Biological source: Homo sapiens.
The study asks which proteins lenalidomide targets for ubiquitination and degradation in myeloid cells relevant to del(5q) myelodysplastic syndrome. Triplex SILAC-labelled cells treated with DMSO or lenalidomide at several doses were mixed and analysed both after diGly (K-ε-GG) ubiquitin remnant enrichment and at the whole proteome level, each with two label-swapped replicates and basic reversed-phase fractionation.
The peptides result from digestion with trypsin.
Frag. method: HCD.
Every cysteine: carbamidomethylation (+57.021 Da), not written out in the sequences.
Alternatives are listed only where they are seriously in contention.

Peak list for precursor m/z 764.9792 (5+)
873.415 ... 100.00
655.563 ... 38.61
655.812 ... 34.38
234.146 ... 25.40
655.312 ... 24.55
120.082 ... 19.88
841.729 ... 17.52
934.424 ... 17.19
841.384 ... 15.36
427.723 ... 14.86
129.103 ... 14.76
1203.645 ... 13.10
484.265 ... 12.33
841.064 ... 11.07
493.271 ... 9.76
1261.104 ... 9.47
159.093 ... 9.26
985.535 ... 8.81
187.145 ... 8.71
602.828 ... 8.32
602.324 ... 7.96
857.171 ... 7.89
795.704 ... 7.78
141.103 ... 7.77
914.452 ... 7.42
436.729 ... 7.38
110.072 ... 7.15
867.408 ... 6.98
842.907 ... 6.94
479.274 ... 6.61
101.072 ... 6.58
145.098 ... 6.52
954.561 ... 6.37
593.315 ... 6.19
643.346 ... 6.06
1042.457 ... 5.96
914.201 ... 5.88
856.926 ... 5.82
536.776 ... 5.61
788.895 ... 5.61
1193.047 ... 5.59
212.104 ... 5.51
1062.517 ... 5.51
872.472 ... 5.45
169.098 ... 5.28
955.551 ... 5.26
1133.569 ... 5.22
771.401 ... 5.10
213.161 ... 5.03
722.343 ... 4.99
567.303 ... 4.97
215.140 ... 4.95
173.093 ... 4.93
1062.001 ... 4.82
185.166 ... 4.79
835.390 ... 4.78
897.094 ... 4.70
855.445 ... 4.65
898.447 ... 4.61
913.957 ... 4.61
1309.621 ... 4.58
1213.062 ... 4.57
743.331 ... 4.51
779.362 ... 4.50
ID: HKFMVQTIFAPPNTSDMEAVWKEAKPDELMDSK (90%)
Mods: none
Chemical formula: C170H262N42O52S3
Precursor error: +7.5 ppm
Matched intensity: 56%
Protein match: Vesicle-associated membrane protein-associated protein A (VAPA, Q9P0L0)
Residues: 93-125
Organism: Homo sapiens
Measured neutral mass: 3819.860 Da
Residues whose order the peaks leave open: H1-V5, P12-V20, W21-E23, P26-D27, E28-D31, S32-K33
Assignments: 234.146 y2, 722.343 y6, 934.424 y8, 1062.517 y9, 1133.569 y10, 788.895 y13 2+, 841.064 y22 3+, 1309.621 y23 2+, 873.415 y23 3+, 897.094 y24 3+, 643.346 b5, 771.401 b6, 436.729 b7 2+, 985.535 b8, 493.271 b8 2+, 1203.645 b10, 602.324 b10 2+, 129.103 y1-H2O, 427.723 b7-H2O 2+, 484.265 b8-H2O 2+, 593.315 b10-H2O 2+, 141.103 int AP-CO, 169.098 int AP, 187.145 int TI-CO, 212.104 int PN, 215.140 int TI, 101.072 immonium Q, 110.072 immonium H, 120.082 immonium F, 159.093 immonium W, 602.828 b10 2+ isotope